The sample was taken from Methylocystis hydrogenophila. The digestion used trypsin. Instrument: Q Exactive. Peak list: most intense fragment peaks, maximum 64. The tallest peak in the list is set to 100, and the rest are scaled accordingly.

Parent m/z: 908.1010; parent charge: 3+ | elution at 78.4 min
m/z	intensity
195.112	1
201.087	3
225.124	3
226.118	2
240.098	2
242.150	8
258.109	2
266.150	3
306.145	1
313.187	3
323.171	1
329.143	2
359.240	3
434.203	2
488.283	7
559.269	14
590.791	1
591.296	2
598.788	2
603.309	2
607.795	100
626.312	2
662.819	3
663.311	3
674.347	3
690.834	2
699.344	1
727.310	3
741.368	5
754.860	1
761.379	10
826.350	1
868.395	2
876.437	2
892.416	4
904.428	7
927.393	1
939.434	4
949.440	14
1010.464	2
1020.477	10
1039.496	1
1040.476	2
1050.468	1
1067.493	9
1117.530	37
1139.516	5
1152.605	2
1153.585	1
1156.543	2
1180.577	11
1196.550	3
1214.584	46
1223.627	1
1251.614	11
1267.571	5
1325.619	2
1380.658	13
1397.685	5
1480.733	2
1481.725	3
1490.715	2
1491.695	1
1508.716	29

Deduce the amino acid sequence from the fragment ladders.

At charge 3+, a precursor m/z of 908.1010 gives a neutral mass of 2721.281 Da.

Take water plus a proton (19.018) as the start and read the y series from the C-terminus:
y? 359.240: +340.222 = a stretch of undetermined residues
y? 488.283: +129.043 = E
y? 603.309: +115.026 = D
y? 674.347: +71.038 = A
y? 761.379: +87.032 = S
y? 892.416: +131.037 = M
y? 949.440: +57.024 = G
y? 1020.477: +71.037 = A
y? 1117.530: +97.053 = P
y? 1214.584: +97.054 = P
From the end of the y ladder to the whole peptide (MH+): 1507.70 = a stretch of undetermined residues

b series, read from the N-terminus, starting from a proton (1.007):
b2 242.150: +241.143 = possibly L/I + Q (order not shown)
b3 313.187: +71.037 = A
b? 741.368: +428.181 = a stretch of undetermined residues
b? 904.428: +163.060 = Y
b? 1067.493: +163.065 = Y
b? 1180.577: +113.084 = L/I
b? 1251.614: +71.037 = A
b? 1380.658: +129.044 = E
b? 1508.716: +128.058 = Q

Combined: <241.143>A<428.181>YYLAEQPPAGMSADE<340.222>. These steps give only the mass of each gap. L stands for leucine or isoleucine, which have the same mass.

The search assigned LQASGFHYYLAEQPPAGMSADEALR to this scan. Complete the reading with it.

241.143: LQ, 241.143 by calculation
428.181: SGFH, 428.181 by calculation
340.222: ALR, 340.222 by calculation
Total: 2721.286 Da calculated, 2721.281 Da from the precursor.

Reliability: 99%
Peak assignments: 607.795 y12^2, 1214.584 y12, 1117.530 y11, 1508.716 b13, 949.440 y9, 559.269 y11^2, 1380.658 b12, 1180.577 b10, 1251.614 b11, 761.379 y7, 1020.477 y10, 1067.493 b9, 242.150 b2, 488.283 y4, 904.428 b8, 741.368 b7, 892.416 y8, 662.819 y13-18^2, 663.311 y13-17^2, 674.347 y6, 359.240 y3, 266.150 internal PPA, 225.124 b2-17, 201.087 internal AE, 313.187 b3, 240.098 internal EQ-18, 690.834 b12^2, 1325.619 y13-17, 876.437 a8, 329.143 internal AEQ, 258.109 internal EQ, 1490.715 b13-18, 603.309 y5, 626.312 b11^2, 598.788 y12-18^2, 226.118 internal QP, 591.296 b10^2 isotope, 195.112 internal PP, 1050.468 b9-17, 590.791 b10^2, 754.860 b13^2, 323.171 internal QPP, 1491.695 b13-17, 1039.496 a9, 1223.627 a11